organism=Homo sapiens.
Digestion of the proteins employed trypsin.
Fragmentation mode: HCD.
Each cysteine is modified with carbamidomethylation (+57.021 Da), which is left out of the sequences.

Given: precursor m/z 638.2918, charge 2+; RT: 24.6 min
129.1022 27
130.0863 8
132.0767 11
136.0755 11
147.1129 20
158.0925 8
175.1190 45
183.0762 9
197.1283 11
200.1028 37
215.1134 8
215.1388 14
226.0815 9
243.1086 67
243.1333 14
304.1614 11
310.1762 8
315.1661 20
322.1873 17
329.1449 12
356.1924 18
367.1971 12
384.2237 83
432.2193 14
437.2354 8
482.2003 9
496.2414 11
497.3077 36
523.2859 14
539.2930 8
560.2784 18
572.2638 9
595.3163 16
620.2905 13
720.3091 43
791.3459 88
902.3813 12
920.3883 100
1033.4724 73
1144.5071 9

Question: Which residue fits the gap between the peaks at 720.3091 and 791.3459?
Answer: Here the gap is 71.0368, a match for alanine (A) with its residue mass of 71.0371.

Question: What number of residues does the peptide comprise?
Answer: Residue count: 10.

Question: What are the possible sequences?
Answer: (+43.01)-AQLEACQQER - firm

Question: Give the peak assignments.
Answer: 158.0925 y1-NH3 | 175.1190 y1 | 215.1134 a2 | 215.1388 int. LE-CO | 226.0815 b2-NH3 | 243.1086 b2 | 243.1333 int. LE | 304.1614 y2 | 356.1924 b3 | 432.2193 y3 | 560.2784 y4 | 572.2638 y9-H2O^2 | 720.3091 y5 | 791.3459 y6 | 902.3813 y7-H2O | 920.3883 y7 | 1033.4724 y8 | 1144.5071 y9-NH3

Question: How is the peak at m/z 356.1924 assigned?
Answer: The peak at m/z 356.1924 is b3: the first 3 residues (AQL), charge 1+.

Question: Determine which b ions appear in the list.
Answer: b2 and b3.